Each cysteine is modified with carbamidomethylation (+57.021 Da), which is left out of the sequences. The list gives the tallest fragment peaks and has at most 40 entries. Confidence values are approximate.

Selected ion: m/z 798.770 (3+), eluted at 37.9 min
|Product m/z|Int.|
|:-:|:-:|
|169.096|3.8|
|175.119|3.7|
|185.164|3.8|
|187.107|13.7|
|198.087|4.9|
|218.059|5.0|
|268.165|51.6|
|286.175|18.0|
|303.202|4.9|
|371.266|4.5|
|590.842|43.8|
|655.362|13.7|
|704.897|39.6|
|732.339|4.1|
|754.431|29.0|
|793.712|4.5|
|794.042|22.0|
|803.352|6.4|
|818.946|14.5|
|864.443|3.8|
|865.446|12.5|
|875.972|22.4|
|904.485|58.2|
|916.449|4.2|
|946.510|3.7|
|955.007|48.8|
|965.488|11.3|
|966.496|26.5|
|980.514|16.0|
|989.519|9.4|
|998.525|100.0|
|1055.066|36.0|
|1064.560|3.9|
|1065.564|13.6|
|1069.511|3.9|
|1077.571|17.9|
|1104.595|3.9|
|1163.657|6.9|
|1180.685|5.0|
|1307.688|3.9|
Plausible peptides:
1. VSVLSTGNEVVEPGVELRPGSIR (prob. 99%)
Mods: none | Theoretical neutral mass: 2393.2914 Da | Matched intensity: 74% | Cleavages seen: 12 of 22 | Organism: Nezara viridula | Order taken from the database: V1-S2, P13-I22
Ion assignments: y1 = 175.12, y11 = 1180.69, y11++ = 590.84, y12++ = 655.36, y13++ = 704.90, y14++ = 754.43, y15++ = 818.95, y16++ = 875.97, y17++ = 904.49, y18++ = 955.01, y19++ = 998.53, y20++ = 1055.07, y21++ = 1104.60, b2 = 187.11, b3 = 286.18, y11-NH3 = 1163.66, y19-H2O++ = 989.52, b2-H2O = 169.10, b3-H2O = 268.17

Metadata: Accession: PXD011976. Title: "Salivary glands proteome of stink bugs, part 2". The sample was taken from Nezara viridula. Sample conditions: material: salivary glands; sex and stage: mature female; extract: soluble protein extract, trypsin digest. The peptides come from proteins digested with trypsin. MS instrument: Q Exactive Plus.